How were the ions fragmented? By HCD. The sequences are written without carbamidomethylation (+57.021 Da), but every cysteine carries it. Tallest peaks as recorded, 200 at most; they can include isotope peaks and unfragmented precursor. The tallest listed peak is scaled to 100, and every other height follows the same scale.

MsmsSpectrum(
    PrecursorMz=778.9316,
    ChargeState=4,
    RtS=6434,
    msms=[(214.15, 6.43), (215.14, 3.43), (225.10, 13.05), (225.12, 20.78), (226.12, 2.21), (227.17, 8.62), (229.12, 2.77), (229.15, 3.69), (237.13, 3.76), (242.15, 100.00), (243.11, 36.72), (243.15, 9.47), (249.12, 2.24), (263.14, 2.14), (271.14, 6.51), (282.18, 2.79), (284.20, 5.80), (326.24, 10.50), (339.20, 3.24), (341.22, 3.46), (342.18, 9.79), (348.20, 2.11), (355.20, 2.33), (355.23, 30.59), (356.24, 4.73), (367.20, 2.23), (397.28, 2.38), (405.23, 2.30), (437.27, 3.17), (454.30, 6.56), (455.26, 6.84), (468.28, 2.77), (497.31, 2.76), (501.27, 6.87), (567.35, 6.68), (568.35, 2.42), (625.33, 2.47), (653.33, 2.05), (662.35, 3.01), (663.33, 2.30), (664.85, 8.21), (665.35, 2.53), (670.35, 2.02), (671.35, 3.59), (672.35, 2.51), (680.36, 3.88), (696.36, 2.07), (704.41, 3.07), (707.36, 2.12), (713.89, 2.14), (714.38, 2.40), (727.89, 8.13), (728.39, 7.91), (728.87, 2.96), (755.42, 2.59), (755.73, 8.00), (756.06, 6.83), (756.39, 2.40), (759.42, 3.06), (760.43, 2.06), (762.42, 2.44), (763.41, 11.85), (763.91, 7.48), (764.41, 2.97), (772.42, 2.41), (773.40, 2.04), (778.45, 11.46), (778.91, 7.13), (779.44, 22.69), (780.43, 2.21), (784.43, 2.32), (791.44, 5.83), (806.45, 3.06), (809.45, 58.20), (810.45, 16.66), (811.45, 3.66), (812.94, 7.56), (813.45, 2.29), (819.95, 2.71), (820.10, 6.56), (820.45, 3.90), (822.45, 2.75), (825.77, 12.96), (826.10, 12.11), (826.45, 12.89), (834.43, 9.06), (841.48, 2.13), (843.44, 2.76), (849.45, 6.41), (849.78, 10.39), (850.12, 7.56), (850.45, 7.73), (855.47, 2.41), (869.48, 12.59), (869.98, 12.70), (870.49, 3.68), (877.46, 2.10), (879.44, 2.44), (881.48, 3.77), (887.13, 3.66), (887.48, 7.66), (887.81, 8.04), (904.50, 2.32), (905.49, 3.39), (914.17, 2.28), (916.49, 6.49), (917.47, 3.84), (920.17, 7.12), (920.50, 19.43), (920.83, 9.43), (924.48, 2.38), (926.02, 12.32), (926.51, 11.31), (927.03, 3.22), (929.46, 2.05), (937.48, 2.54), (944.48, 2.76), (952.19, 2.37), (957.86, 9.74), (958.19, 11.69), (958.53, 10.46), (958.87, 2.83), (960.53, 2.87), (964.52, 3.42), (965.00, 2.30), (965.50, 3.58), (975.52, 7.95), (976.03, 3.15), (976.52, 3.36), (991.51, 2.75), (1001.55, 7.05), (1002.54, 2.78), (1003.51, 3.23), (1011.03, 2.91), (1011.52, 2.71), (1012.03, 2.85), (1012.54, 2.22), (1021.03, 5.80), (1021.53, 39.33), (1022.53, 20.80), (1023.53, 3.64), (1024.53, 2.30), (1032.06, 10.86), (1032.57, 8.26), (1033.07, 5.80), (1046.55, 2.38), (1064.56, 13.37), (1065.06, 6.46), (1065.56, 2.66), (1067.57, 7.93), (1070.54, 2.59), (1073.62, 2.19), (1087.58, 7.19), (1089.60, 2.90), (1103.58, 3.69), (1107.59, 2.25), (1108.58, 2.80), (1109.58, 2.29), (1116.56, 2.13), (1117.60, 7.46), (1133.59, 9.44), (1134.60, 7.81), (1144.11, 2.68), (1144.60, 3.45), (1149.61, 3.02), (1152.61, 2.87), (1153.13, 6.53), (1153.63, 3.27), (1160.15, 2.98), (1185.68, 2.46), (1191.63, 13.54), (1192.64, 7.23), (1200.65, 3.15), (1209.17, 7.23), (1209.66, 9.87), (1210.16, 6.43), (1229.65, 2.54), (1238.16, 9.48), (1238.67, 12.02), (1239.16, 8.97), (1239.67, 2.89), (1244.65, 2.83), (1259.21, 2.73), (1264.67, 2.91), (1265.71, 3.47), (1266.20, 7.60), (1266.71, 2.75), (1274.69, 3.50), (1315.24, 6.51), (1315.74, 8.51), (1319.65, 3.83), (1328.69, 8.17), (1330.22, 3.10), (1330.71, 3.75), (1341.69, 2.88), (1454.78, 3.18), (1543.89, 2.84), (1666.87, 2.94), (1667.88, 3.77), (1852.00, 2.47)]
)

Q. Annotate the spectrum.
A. a2 (214.15), y2-H2O (225.10), b2-NH3 (225.12), b2-NH3 iso1 (226.12), int LL (227.17), int VH (237.13), b2 (242.15), y2 (243.11), b2 iso1 (243.15), int LAP (282.18), int VLA (284.20), int LVL (326.24), int QLV (341.22), y3 (342.18), int PLH (348.20), int PGSL (355.20), b3 (355.23), b3 iso1 (356.24), int LVLA (397.28), y8++ (405.23), b4-NH3 (437.27), b4 (454.30), y4 (455.26), int PGSLL (468.28), int PGSLLV (567.35), int PGSLLV iso1 (568.35), y13++ (664.85), y13++ iso1 (665.35), y22+++ (755.73), y22+++ iso1 (756.06), y22+++ iso2 (756.39), y8-H2O (791.44), y8 (809.45), y8 iso1 (810.45), y8 iso2 (811.45), y24+++ (825.77), y24+++ iso1 (826.10), y25+++ (849.45), y25+++ iso1 (849.78), y25+++ iso2 (850.12), y25+++ iso3 (850.45), y26+++ (887.13), y27+++ (920.17), y27+++ iso1 (920.50), y27+++ iso2 (920.83), y9 (924.48), y28+++ (957.86), y10-H2O (1003.51), y20++ (1021.03), y10 (1021.53), y10 iso1 (1022.53), y10 iso2 (1023.53), y10 iso3 (1024.53), y21++ (1064.56), y21++ iso1 (1065.06), y21++ iso2 (1065.56), y12 (1191.63), y12 iso1 (1192.64), y24-NH3++ (1229.65), y24++ (1238.16), y24++ iso1 (1238.67), y24++ iso2 (1239.16), y24++ iso3 (1239.67), b25-NH3++ (1264.67), y13 (1328.69), y26++ (1330.22)

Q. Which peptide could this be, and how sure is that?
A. LQLVLAPLHSLASQALEHGLPDPGSLLVHS
Confidence in the match: 99%

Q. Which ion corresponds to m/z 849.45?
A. What appears at m/z 849.45 is y25+++, namely the last 25 residues (APLHSLASQALEHGLPDPGSLLVHS), charge 3+.

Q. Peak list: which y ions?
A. y2, y3, y4, y8, y9, y10, y12, y13, y20, y21, y22, y24, y25, y26, y27 and y28.

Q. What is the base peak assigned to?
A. Peak m/z 242.15 -> b2: the first 2 residues (LQ), charge 1+.

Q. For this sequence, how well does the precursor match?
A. The calculated value is m/z 778.9343, and the resulting error is -3.5 ppm.